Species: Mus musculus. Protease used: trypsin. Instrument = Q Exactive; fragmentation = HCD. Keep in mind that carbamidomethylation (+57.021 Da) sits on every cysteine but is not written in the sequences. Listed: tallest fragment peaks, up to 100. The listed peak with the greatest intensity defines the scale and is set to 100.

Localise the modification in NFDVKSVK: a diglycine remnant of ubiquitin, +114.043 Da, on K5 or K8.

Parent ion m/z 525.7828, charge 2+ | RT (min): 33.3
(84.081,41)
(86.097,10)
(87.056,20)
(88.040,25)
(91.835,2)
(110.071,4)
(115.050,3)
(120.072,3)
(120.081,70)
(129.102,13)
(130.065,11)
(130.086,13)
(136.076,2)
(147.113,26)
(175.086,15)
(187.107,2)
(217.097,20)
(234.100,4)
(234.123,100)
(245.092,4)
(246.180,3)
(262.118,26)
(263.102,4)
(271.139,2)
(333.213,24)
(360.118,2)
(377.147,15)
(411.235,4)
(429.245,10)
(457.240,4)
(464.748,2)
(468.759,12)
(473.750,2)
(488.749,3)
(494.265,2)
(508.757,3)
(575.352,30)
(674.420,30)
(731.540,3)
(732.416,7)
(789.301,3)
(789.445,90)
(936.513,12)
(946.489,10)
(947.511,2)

Judged by y1+ at 147.113, y2+ at 246.180 and y3+ at 333.213, the fit is to K5 and not to K8. The modification is located at K5, i.e. NFDVK(gg)SVK.

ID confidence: confident
Peak assignments: 84.081 -> immonium K-NH3; 87.056 -> a1+; 88.040 -> immonium D; 120.081 -> immonium F; 129.102 -> y1-H2O+; 130.086 -> y1-NH3+; 147.113 -> y1+; 187.107 -> internal-SV; 234.123 -> a2+; 245.092 -> b2-NH3+; 246.180 -> y2+; 262.118 -> b2+; 263.102 -> internal-FD; 333.213 -> y3+; 360.118 -> b3-NH3+; 377.147 -> b3+; 411.235 -> internal-VK(gg)S-H2O; 429.245 -> internal-VK(gg)S; 457.240 -> internal-DVK(gg); 468.759 -> y7++; 575.352 -> y4+; 674.420 -> y5+; 789.445 -> y6+; 936.513 -> y7+